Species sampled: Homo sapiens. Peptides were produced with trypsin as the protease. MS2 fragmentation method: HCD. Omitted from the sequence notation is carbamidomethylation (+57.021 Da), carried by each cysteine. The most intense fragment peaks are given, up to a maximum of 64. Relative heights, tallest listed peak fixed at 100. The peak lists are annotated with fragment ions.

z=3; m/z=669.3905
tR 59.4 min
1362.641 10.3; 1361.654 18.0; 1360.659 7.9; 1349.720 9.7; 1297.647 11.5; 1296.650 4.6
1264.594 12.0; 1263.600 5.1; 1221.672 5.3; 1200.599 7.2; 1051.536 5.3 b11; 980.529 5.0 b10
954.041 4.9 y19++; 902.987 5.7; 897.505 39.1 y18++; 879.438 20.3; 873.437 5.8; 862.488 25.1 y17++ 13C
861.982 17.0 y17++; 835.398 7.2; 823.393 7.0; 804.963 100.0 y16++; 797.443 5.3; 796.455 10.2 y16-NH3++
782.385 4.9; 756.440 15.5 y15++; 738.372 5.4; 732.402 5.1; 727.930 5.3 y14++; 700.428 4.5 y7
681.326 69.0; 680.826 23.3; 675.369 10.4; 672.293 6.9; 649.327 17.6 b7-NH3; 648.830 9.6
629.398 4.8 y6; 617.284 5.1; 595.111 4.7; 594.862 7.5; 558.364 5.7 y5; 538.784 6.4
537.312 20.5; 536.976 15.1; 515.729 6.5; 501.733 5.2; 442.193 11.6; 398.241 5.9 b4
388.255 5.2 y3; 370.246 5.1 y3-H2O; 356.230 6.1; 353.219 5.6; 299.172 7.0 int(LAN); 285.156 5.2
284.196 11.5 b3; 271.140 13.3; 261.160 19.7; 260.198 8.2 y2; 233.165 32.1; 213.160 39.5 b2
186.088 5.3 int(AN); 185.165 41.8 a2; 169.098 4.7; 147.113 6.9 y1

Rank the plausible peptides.
VLANPGNSQVARVAAGLQIK (0.99)

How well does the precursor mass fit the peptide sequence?
Theoretical m/z = 669.3884, thus error = +3.2 ppm.

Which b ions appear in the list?
b2, b3, b4, b10 and b11.

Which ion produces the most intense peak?
m/z 804.963 corresponds to y16++, i.e. the last 16 residues (PGNSQVARVAAGLQIK), charge 2+.

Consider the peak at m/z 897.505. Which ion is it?
The peak at m/z 897.505 comes from y18++, that is, the last 18 residues (ANPGNSQVARVAAGLQIK), charge 2+.